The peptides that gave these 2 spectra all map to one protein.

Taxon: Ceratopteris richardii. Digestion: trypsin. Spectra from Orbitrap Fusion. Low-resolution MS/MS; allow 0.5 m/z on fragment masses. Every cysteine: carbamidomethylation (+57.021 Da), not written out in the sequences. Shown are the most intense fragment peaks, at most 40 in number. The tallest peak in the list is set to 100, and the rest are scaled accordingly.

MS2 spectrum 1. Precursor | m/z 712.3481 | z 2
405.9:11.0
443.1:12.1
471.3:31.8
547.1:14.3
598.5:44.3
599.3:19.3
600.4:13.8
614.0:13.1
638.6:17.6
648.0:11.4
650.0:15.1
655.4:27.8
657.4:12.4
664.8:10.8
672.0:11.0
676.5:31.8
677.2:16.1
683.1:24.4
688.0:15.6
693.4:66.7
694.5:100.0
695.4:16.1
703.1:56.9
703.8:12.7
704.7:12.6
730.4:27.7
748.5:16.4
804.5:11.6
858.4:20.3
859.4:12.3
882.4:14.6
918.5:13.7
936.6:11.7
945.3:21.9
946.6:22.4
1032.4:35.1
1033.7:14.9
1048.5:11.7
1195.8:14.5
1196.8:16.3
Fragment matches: y5 at 471.3, y11++ at 598.5, y12++ at 648.0, b6 at 694.5, b6 iso1 at 695.4, precursor-H2O++ at 703.1, y7 at 730.4, y8 at 858.4, y8 iso1 at 859.4, y9 at 945.3, y10 at 1032.4, b9-H2O at 1048.5
Top hit: EVYSSQMQLGGPK (0.99)

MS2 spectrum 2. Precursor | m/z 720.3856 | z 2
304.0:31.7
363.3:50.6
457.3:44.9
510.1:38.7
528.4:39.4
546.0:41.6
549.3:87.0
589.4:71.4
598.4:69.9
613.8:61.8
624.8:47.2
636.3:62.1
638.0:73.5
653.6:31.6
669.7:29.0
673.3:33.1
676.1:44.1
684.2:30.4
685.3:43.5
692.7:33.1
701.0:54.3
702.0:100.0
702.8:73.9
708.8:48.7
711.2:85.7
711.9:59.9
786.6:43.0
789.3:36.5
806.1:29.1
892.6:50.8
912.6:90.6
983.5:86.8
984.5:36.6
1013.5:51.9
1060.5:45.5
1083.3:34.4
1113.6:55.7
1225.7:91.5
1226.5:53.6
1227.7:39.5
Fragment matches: y3 at 363.3, b4 at 457.3, b5 at 528.4, y5 at 549.3, y6 at 636.3, y12++ at 669.7, precursor-H2O++ at 711.2, y8 at 912.6, y9 at 983.5, y9 iso1 at 984.5, y11 at 1225.7, y11 iso1 at 1226.5
Top hit: TILEAYISSVSEK (0.99)

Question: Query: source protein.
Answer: Acetyl-CoA carboxylase (KP509_39G027900, A0A8T2Q013).